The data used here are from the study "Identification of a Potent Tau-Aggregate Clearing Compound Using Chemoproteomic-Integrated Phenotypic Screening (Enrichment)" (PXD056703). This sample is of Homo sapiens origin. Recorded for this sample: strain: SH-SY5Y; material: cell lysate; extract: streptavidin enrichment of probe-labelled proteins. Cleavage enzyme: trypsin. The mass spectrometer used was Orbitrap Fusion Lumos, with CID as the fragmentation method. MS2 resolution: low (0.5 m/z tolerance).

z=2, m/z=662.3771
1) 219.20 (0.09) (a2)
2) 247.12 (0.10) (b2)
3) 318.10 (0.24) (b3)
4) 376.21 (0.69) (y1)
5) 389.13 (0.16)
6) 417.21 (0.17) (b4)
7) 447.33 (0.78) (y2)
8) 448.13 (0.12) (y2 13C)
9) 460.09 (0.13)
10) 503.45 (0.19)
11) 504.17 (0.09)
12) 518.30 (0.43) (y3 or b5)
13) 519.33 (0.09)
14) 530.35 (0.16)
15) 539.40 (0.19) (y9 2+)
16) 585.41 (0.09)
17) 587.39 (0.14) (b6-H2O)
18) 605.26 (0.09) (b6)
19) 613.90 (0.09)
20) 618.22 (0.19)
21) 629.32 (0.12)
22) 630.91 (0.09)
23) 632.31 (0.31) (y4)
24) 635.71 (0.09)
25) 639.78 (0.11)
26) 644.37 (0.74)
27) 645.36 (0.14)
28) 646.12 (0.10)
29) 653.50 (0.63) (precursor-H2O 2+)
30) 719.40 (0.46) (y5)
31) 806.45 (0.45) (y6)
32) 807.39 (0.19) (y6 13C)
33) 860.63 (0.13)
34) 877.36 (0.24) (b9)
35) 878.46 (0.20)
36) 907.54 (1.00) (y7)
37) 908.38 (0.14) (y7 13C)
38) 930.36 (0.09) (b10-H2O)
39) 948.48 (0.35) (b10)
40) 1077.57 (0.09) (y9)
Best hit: FVAVTSSNAAK(tmt) (confidence 99%)
Modifications: a TMT 6/10/11-plex tag on K11
Chemical formula: C56[13C]4H99N14[15N]O18
Error: -0.0 ppm
Share of listed intensity explained: 70%
Bond coverage: 8 of 10
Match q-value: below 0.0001
Source protein: Dihydropyrimidinase-related protein 5 (DPYSL5, Q9BPU6)
Stretches of unproven order: F1-V2, N8-A9